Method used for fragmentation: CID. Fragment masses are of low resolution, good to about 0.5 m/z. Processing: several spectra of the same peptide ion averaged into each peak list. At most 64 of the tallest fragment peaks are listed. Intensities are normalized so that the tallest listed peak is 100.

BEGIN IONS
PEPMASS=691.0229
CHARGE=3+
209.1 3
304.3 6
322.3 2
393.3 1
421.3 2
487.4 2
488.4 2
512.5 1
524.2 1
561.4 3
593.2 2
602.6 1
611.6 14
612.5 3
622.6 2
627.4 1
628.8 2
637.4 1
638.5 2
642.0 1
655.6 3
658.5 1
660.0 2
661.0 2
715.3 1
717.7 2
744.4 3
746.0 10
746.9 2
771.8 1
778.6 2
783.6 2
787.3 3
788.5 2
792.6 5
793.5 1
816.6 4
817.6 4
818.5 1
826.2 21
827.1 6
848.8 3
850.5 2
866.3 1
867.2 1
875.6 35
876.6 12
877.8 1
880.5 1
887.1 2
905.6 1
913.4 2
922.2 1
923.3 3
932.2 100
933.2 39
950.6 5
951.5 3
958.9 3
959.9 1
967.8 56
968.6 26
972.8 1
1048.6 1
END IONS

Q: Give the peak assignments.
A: 488.4 y(4), 787.3 y(6), 950.6 y(7), 611.6 y(9)²⁺, 746.0 y(12)²⁺, 826.2 y(13)²⁺, 875.6 y(14)²⁺, 932.2 y(15)²⁺, 967.8 y(16)²⁺, 209.1 b(2), 561.4 b(10)²⁺, 792.6 b(13)²⁺, 848.8 b(14)²⁺, 304.3 b(3)-H2O, 951.5 y(7) M+1

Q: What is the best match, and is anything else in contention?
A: HALVC[Carbamidomethyl]GPDRDYLWILSR 0.99

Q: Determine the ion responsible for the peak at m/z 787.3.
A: The ion observed at m/z 787.3 is y(6). It represents the last 6 residues (LWILSR), charge 1+.

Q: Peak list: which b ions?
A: b2, b10, b13 and b14.

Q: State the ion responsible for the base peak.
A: Assignment for m/z 932.2: y(15)²⁺, i.e. the last 15 residues (LVCGPDRDYLWILSR), charge 2+.